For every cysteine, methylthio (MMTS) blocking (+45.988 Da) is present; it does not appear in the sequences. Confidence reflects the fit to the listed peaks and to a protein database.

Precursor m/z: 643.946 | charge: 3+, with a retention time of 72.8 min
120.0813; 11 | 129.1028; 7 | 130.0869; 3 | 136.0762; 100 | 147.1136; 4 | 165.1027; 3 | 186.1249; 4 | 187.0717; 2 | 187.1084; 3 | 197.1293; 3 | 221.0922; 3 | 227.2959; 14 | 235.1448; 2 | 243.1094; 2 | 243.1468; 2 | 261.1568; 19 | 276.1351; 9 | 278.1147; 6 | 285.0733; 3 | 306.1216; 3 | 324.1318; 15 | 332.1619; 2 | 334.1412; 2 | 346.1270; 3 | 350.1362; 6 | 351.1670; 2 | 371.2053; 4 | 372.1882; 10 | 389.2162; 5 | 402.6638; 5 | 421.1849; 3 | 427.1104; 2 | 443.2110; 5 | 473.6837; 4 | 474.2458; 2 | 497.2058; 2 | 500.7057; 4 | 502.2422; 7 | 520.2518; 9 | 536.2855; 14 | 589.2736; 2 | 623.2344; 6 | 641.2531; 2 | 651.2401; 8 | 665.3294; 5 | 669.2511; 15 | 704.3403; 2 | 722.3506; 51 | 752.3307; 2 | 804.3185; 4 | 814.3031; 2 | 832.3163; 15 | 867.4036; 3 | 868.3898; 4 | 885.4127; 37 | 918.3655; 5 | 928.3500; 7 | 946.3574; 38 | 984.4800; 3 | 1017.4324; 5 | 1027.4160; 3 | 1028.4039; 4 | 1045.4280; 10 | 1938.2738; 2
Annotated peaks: 147.1136 = y1+, 261.1568 = y2+, 389.2162 = y3+, 536.2855 = y4+, 665.3294 = y5+, 722.3506 = y6+, 885.4127 = y7+, 443.2110 = y7++, 984.4800 = y8+, 187.0717 = b2+, 324.1318 = b3+, 421.1849 = b4+, 520.2518 = b5+, 669.2511 = b6+, 832.3163 = b7+, 946.3574 = b8+, 473.6837 = b8++, 1045.4280 = b9+, 129.1028 = y1-H2O+, 130.0869 = y1-NH3+, 243.1468 = y2-H2O+, 371.2053 = y3-H2O+, 372.1882 = y3-NH3+, 704.3403 = y6-H2O+, 867.4036 = y7-H2O+, 868.3898 = y7-NH3+, 306.1216 = b3-H2O+, 502.2422 = b5-H2O+, 651.2401 = b6-H2O+, 814.3031 = b7-H2O+, 928.3500 = b8-H2O+, 1027.4160 = b9-H2O+, 1028.4039 = b9-NH3+, 641.2531 = a6+, 804.3185 = a7+, 918.3655 = a8+, 1017.4324 = a9+, 197.1293 = internal PV, 221.0922 = internal YG, 243.1094 = internal QN, 276.1351 = internal FQ, 278.1147 = internal YN, 334.1412 = internal GEF, 346.1270 = internal PVC, 350.1362 = internal YGE, 427.1104 = internal CYN, 497.2058 = internal YGEF, 623.2344 = internal PVCYN, 120.0813 = F immonium, 136.0762 = Y immonium
Sequence: EGHPVCYNVYGEFQNK, 99%
Chemical formula: C85H120N22O26S2 | Calculated monoisotopic mass: 1928.8186 Da | Precursor neutral mass: 1928.816 Da | Order not shown by the fragments: E1-G2

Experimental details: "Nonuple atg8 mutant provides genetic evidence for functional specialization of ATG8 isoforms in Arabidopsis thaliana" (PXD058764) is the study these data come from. The biological source of the sample is Arabidopsis thaliana. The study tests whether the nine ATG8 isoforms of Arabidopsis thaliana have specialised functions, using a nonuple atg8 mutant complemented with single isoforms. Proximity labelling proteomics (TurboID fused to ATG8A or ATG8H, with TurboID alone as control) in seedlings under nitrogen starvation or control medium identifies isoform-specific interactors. Recorded for this sample: strain: Col-0; material: seedlings, 7-day-old; extract: streptavidin pull-down of biotinylated proteins, on-bead trypsin digest. Protease: trypsin. Run on Orbitrap Exploris 480, fragmented with HCD.